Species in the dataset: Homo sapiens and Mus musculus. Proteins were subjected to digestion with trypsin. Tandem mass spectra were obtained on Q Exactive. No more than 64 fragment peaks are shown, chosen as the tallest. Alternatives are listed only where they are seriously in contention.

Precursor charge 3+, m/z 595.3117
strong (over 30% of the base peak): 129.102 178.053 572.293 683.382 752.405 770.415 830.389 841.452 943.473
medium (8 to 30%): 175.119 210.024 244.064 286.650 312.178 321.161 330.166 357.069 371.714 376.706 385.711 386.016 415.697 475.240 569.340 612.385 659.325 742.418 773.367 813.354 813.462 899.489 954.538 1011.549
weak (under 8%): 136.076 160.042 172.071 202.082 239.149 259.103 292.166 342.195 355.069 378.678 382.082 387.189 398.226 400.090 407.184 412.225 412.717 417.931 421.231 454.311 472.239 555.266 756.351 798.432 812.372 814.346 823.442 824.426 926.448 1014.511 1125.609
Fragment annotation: 175.119 y1 +R, 312.178 y2 +H, 475.240 y3 +Y, 572.293 y4 +P, 286.650 y4^2, 659.325 y5 +S, 330.166 y5^2, 773.367 y6 +N, 387.189 y6^2, 830.389 y7 +G, 415.697 y7^2, 943.473 y8 +L, 472.239 y8^2, 1014.511 y9 +A, 454.311 b4, 569.340 b5 +D, 683.382 b6 +N, 342.195 b6^2, 770.415 b7 +S, 385.711 b7^2, 841.452 b8 +A, 421.231 b8^2, 954.538 b9 +L, 1011.549 b10 +G, 1125.609 b11 +N, 555.266 y4-NH3, 321.161 y5-H2O^2, 378.678 y6-NH3^2, 812.372 y7-H2O, 407.184 y7-NH3^2, 926.448 y8-NH3, 239.149 b2-NH3, 752.405 b7-H2O, 376.706 b7-H2O^2, 823.442 b8-H2O, 824.426 b8-NH3, 412.225 b8-H2O^2, 412.717 b8-NH3^2, 742.418 a7, 813.462 a8, 172.071 internal GN, 202.082 internal NS, 259.103 internal GNS, 136.076 Imm-Y
Peptide matches:
  VRVVDNSALGNSPYHR: 0.99
Modifications: none
Molecular formula: C76H122N26O24
Intensity explained: 76%
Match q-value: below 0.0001
Source protein: Large ribosomal subunit protein uL14m (MRPL14, Q6P1L8)
Organism: Homo sapiens
Stretches of unproven order: V1-V4